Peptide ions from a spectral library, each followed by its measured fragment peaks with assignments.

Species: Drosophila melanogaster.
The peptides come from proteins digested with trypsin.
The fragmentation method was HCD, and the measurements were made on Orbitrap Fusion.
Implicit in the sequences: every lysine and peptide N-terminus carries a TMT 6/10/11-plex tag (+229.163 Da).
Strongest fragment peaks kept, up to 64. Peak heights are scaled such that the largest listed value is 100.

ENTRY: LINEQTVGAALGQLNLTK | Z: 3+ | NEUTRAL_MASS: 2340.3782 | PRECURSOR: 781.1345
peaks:
173.128 / 5 (internal TV-CO)
183.113 / 4 (internal TV-H2O)
185.128 / 5 (internal AL)
186.087 / 12 (internal GQ)
200.103 / 7 (internal GAA)
201.123 / 5 (internal TV)
212.103 / 6
228.134 / 14 (internal IN)
230.170 / 44 (whole tag)
258.145 / 7 (internal TVG)
299.171 / 15 (internal LGQ)
315.259 / 6 (a1)
343.254 / 19 (b1)
350.215 / 11
358.729 / 7
370.208 / 4 (internal ALGQ)
376.275 / 71 (y1)
414.245 / 10
446.758 / 5
447.250 / 5
455.763 / 45
456.338 / 25 (b2)
464.768 / 43
477.323 / 100 (y2)
489.360 / 5
491.300 / 12
496.292 / 5
505.297 / 40
514.303 / 9
526.298 / 5
533.808 / 13
542.813 / 45
570.381 / 29 (b3)
576.392 / 10
578.332 / 9
590.407 / 42 (y3)
671.429 / 7 (a4)
687.423 / 11 (y4-NH3)
689.476 / 6
699.424 / 37 (b4)
704.450 / 89 (y4)
707.393 / 5
715.419 / 6
777.435 / 8
799.487 / 6 (a5)
817.535 / 40 (y5)
827.483 / 52 (b5)
884.502 / 7
900.536 / 5 (a6)
910.520 / 39 (b6-H2O)
928.529 / 54 (b6)
945.594 / 11 (y6)
985.588 / 11 (y7-NH3)
1002.615 / 46 (y7)
1009.588 / 8 (b7-H2O)
1027.599 / 23 (b7)
1084.620 / 23 (b8)
1115.698 / 10 (y8)
1155.657 / 26 (b9)
1187.739 / 4
1226.694 / 24 (b10)
1227.697 / 25 (b10 M+1)
1339.780 / 5 (b11)
1340.782 / 5 (b11 M+1)
//
How sure: 99%

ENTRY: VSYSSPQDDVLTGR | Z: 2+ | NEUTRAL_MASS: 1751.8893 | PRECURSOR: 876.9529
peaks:
158.092 / 10 (y1-NH3)
173.149 / 3
175.119 / 21 (y1)
176.159 / 4
186.153 / 4
188.160 / 5
215.114 / 6 (y2-NH3)
215.139 / 3 (internal LT)
226.118 / 9 (internal PQ)
229.167 / 4
230.170 / 100 (whole tag)
232.140 / 8 (y2)
248.181 / 5
301.243 / 42 (a1)
316.161 / 13 (y3-NH3)
329.238 / 44 (b1)
333.188 / 10 (y3)
341.145 / 11 (internal PQD)
376.275 / 5
388.275 / 5 (a2)
416.270 / 33 (b2)
429.246 / 4 (y4-NH3)
430.286 / 4
439.145 / 5
446.272 / 11 (y4)
456.172 / 29 (internal PQDD)
527.245 / 4
543.203 / 5
545.340 / 87 (y5)
551.338 / 12 (a3)
555.240 / 7 (internal PQDDV)
561.323 / 4 (b3-H2O)
579.333 / 22 (b3)
638.370 / 8 (a4)
648.355 / 5 (b4-H2O)
660.367 / 68 (y6)
666.365 / 34 (b4)
668.325 / 5 (internal PQDDVL)
723.388 / 3
725.403 / 12 (a5)
735.387 / 15 (b5-H2O)
753.397 / 59 (b5)
775.394 / 5 (y7)
854.939 / 4
861.945 / 5
867.947 / 8 (prec-H2O++)
978.510 / 7 (b7)
1000.505 / 30 (y9)
1087.537 / 15 (y10)
1093.534 / 17 (b8)
1174.568 / 20 (y11)
1190.549 / 3 (b9-H2O)
1208.561 / 39 (b9)
1307.630 / 9 (b10)
1337.632 / 12 (y12)
1407.652 / 3
1424.663 / 39 (y13)
1523.731 / 9
1577.751 / 4
1578.754 / 5
1580.762 / 5
1594.769 / 10
1595.769 / 29
1597.775 / 27
//
How sure: 99%

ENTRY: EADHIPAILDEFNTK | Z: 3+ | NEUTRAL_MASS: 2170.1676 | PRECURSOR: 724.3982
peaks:
120.081 / 7 (immonium F)
141.102 / 7
169.097 / 20
175.119 / 9
230.170 / 85 (whole tag)
282.181 / 9
297.681 / 13
315.259 / 15
325.203 / 7
326.192 / 8
329.238 / 7
334.208 / 7
339.200 / 23
341.671 / 18 (b4++)
343.161 / 8
343.254 / 32
348.205 / 28
354.207 / 28
376.276 / 71 (y1)
395.742 / 8
398.213 / 7 (b5++)
456.338 / 25
457.297 / 21
461.769 / 14
475.344 / 7
477.324 / 9 (y2)
510.276 / 17
510.770 / 13
519.282 / 100
523.344 / 29
527.375 / 51
545.277 / 45 (b3)
548.324 / 8
561.827 / 8
566.361 / 9
575.824 / 13
591.367 / 12 (y3)
594.356 / 24
604.365 / 8
617.315 / 39
636.440 / 12
654.341 / 8 (a4)
664.435 / 19
682.336 / 42 (b4)
695.404 / 15
707.408 / 31
738.434 / 8 (y4)
764.429 / 11
782.440 / 47
795.420 / 14 (b5)
808.488 / 9
832.477 / 19
889.499 / 7
895.524 / 20
960.535 / 8
982.504 / 8 (y6)
983.508 / 10
1037.558 / 19
1088.595 / 7
1096.591 / 7
1106.537 / 11
1150.642 / 7
1291.659 / 15
1293.666 / 11
//
How sure: 99%

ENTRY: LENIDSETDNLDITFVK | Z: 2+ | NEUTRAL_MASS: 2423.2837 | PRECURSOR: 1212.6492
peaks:
120.081 / 2 (immonium F)
173.150 / 4
175.156 / 2
176.160 / 4
186.153 / 5
188.160 / 6
217.082 / 3 (internal SE)
228.134 / 3 (internal NI)
230.170 / 100 (whole tag)
248.181 / 2
312.155 / 2 (internal DIT-H2O)
315.259 / 23 (a1)
330.166 / 2 (internal DIT)
331.125 / 3 (internal TDN)
343.161 / 4 (internal NID)
343.254 / 31 (b1)
376.276 / 73 (y1)
444.302 / 13 (a2)
458.188 / 2 (internal DNLD)
472.297 / 45 (b2)
475.344 / 33 (y2)
489.323 / 4
530.173 / 2
541.319 / 2
542.210 / 2
558.345 / 12 (a3)
559.236 / 4
586.340 / 54 (b3)
587.326 / 2
622.413 / 30 (y3)
671.430 / 18 (a4)
699.424 / 23 (b4)
716.451 / 3
723.461 / 35 (y4)
737.369 / 2
742.467 / 3
775.311 / 3
797.422 / 3 (b5-NH3)
814.452 / 68 (b5)
836.545 / 28 (y5)
873.489 / 3 (a6)
883.473 / 3 (b6-H2O)
901.484 / 12 (b6)
951.572 / 11 (y6)
1002.531 / 7 (a7)
1012.516 / 3 (b7-H2O)
1030.526 / 19 (b7)
1064.656 / 4 (y7)
1131.574 / 5 (b8)
1178.699 / 8 (y8)
1204.144 / 4 (prec-NH3++)
1228.591 / 3 (b9-H2O)
1246.601 / 17 (b9)
1360.645 / 8 (b10)
1361.646 / 8 (b10 M+1)
1394.775 / 2 (y10)
1395.778 / 3 (y10 M+1)
1473.729 / 3 (b11)
1474.731 / 3 (b11 M+1)
1571.739 / 4 (b12-NH3)
1588.756 / 9 (b12)
1589.758 / 14 (b12 M+1)
1610.849 / 3 (y12)
1611.852 / 4 (y12 M+1)
//
How sure: 99%

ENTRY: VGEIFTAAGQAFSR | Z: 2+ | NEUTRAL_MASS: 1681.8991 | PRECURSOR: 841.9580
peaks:
120.081 / 12 (immonium F)
136.076 / 9
158.092 / 5 (y1-NH3)
173.149 / 4
175.119 / 23 (y1)
176.160 / 5
183.149 / 3
186.087 / 4 (internal GQ)
186.153 / 4
188.160 / 6
230.170 / 100 (whole tag)
245.124 / 8 (y2-NH3)
248.180 / 9
257.124 / 7 (internal AGQ)
262.151 / 4 (y2)
301.243 / 31 (a1)
315.259 / 4
328.161 / 4 (internal AAGQ)
329.238 / 23 (b1)
343.254 / 7
376.275 / 21
386.260 / 11 (b2)
392.192 / 6 (y3-NH3)
429.749 / 8
438.754 / 5
442.321 / 3
465.268 / 12
480.256 / 6 (y4)
487.307 / 16 (a3)
489.359 / 4
505.318 / 4
509.793 / 3
515.302 / 46 (b3)
600.391 / 9 (a4)
602.371 / 5
628.386 / 23 (b4)
665.336 / 7 (y6)
736.373 / 8 (y7)
747.460 / 4 (a5)
775.455 / 17 (b5)
807.411 / 10 (y8)
819.945 / 3
820.444 / 4
832.951 / 6 (prec-H2O++)
858.491 / 6 (b6-H2O)
876.503 / 12 (b6)
908.458 / 14 (y9)
929.524 / 3 (b7-H2O)
947.540 / 14 (b7)
1018.576 / 10 (b8)
1055.526 / 25 (y10)
1075.597 / 10 (b9)
1168.611 / 18 (y11)
1203.656 / 6 (b10)
1274.693 / 5 (b11)
1297.651 / 7 (y12)
1354.673 / 37 (y13)
1453.742 / 11
1507.756 / 4
1508.752 / 5
1510.765 / 5
1524.779 / 16
1525.780 / 31
1527.785 / 32
//
How sure: 99%